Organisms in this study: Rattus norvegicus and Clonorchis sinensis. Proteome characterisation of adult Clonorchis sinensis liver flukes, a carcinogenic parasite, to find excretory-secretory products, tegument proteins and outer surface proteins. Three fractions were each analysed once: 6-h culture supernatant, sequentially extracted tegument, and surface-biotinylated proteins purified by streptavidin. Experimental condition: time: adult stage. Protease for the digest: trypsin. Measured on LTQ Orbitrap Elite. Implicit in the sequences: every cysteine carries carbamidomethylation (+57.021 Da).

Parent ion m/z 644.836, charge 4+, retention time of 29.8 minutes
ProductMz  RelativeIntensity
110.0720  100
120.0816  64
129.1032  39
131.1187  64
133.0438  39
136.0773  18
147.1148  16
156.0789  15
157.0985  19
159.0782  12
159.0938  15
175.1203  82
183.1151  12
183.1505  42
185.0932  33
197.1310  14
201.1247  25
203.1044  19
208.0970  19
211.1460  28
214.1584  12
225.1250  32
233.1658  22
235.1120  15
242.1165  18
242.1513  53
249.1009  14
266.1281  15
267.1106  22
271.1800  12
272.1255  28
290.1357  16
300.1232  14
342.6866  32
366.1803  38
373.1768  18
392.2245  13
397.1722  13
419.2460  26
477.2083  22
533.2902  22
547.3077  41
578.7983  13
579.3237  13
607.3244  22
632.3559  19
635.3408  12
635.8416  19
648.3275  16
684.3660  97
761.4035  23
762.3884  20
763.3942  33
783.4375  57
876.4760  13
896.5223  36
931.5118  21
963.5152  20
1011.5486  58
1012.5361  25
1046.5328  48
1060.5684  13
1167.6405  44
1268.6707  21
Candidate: LQVEHPITECTTGVDIVHQMLR [99%]
Mods: only the fixed ones; Formula: C110H182N32O35S2; Backbone bonds with an ion: 10 of 21; Precursor neutral mass: 2575.315 Da; Residues whose order the peaks leave open: L1-Q2, V3-H5, P6-T12, G13-V14, M20-L21
Fragment ions:
imm(H) 110.0720
y5 684.3660
y1 175.1203
y8 1011.5486
y6 783.4375
b2 242.1513
y10 1167.6405
internal PI-CO 183.1505
y4 547.3077
imm(C(cam)) 133.0438
internal GV-CO 129.1032
internal VEH 366.1803
y7 896.5223
internal TT-H2O 185.0932
b2-NH3 225.1250
y5++ 342.6866
internal GVD 272.1255
internal PI 211.1460
y3 419.2460
b5 607.3244
internal EH 267.1106
internal GV 157.0985
internal TT 203.1044
internal TGVD 373.1768
internal HQ 266.1281
internal EH-H2O 249.1009
y6++ 392.2245
a2 214.1584
y2-NH3 271.1800
internal TG 159.0782